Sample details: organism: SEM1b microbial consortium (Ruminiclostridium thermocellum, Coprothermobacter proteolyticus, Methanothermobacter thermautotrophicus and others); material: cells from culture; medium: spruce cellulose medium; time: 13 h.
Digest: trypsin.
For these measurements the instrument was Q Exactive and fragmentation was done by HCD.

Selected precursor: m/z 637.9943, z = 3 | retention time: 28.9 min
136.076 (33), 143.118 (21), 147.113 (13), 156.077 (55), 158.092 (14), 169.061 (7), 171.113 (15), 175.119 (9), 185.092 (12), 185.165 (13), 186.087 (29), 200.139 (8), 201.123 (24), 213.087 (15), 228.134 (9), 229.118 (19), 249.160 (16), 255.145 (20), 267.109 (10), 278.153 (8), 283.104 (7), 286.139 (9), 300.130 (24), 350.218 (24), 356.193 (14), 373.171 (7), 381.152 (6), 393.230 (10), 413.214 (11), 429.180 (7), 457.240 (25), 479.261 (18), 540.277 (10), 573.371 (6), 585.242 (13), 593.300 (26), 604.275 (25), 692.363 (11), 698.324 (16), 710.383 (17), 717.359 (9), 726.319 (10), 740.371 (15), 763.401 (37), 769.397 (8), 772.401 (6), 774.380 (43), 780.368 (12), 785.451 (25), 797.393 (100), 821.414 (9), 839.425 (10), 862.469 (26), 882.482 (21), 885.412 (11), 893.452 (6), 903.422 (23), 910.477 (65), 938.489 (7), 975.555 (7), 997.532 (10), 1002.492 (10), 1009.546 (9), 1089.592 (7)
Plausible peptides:
1) VIHENFGIVEGLM(+15.99)TTVH (confidence 0.99)
Modifications: oxidation on M13; Chemical formula: C85H134N22O26S; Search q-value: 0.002; Protein match: Glyceraldehyde-3-phosphate dehydrogenase (Cthe_0137, A3DBP9); Observed mass: 1910.961 Da; Order not fixed by the main ion series: V1-H3
Fragment matches: 797.39: b7 | 910.48: b8 | 156.08: y1 | 774.38: y7 | 593.30: b5 | 457.24: y4 | 604.28: y5 | 350.22: b3 | 201.12: TV internal | 903.42: y8 | 882.48: a8 | 143.12: GI-CO internal | 255.15: y2 | 229.12: VE internal | 479.26: b4 | 710.38: y7-CH4SO | 171.11: GI internal | 740.37: b6 | 356.19: y3 | 185.17: a2 | 780.37: b7-NH3 | 885.41: y8-H2O | 1002.49: y9 | 540.28: y5-CH4SO | 267.11: HE internal | 839.43: y8-CH4SO | 1009.55: b9 | 717.36: y6 | 286.14: VEG internal | 769.40: a7 | 938.49: y9-CH4SO | 893.45: b8-NH3 | 381.15: HEN internal